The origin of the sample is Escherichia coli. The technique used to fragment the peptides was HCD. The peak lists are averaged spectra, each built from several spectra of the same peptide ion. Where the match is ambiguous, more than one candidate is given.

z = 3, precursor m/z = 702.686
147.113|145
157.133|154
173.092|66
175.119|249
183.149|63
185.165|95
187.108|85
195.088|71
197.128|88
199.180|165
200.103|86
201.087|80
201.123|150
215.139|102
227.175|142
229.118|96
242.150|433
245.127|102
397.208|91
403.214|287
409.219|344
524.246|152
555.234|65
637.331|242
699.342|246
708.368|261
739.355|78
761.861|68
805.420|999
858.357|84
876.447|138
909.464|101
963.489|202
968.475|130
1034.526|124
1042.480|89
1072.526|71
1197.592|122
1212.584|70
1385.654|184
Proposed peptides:
1. AVAIGTAHGMYASAPALDFSR (near certain, 99%)
Elemental formula: C93H144N26O28S | Monoisotopic mass: 2105.0364 Da | Explained intensity: 71% | Residues the ladder does not order: A1-V2, I4-A7, G9-M10, S13-A14, F19-S20
Assigned peaks: 173.092 -> int TA | 175.119 -> y1 | 195.088 -> int HG | 201.123 -> int LD-CO | 229.118 -> int LD | 242.150 -> b3 | 245.127 -> y2-NH3 | 397.208 -> int PALD | 403.214 -> y7²⁺ | 409.219 -> y3 | 524.246 -> y4 | 637.331 -> y5 | 708.368 -> y6 | 761.861 -> y14²⁺ | 805.420 -> y7 | 909.464 -> b10 | 963.489 -> y9 | 968.475 -> y19²⁺ | 1034.526 -> y10 | 1072.526 -> b11 | 1197.592 -> y11 | 1212.584 -> b13-H2O | 1385.654 -> y13